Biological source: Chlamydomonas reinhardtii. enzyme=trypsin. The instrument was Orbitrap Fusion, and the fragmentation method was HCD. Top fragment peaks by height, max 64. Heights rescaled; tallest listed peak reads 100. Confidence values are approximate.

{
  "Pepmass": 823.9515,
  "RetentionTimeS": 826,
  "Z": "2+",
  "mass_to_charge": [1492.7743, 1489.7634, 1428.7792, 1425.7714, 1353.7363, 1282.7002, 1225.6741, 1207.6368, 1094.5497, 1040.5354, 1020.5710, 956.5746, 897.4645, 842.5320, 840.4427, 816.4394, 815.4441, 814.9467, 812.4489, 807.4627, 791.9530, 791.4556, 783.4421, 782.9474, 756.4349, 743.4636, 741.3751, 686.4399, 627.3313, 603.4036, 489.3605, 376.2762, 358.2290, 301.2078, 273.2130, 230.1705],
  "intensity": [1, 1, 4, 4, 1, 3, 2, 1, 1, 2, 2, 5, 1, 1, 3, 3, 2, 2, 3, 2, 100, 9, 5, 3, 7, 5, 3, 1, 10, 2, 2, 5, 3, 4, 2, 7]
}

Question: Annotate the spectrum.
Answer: whole tag (230.1705), a1 (273.2130), b1 (301.2078), b2 (358.2290), y1 (376.2762), y2 (489.3605), y3 (603.4036), b5 (627.3313), y4-64 (686.4399), b6 (741.3751), y5-64 (743.4636), prec-64^2 (791.9530), y5 (807.4627), a7 (812.4489), prec-18^2 (814.9467), prec-17^2 (815.4441), b7 (840.4427), y6-64 (842.5320), b8 (897.4645), y7-64 (956.5746), y7 (1020.5710), b10-64 (1094.5497), b11-64 (1207.6368), y10-64 (1225.6741), y11-64 (1282.7002)

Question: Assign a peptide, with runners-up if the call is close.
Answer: {"(tmt)-AGPGDNVGM(ox)NIK(tmt)": "almost certain, 99%"}

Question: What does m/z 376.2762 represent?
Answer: It is y1 at m/z 376.2762: the last residue (K), charge 1+.

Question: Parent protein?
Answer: Elongation factor Tu, chloroplastic (CHLRE_12g498600v5, A0A2K3D3E1), residues 359 to 370; the same sequence is also encoded elsewhere (other genes: 1).

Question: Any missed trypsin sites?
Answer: No.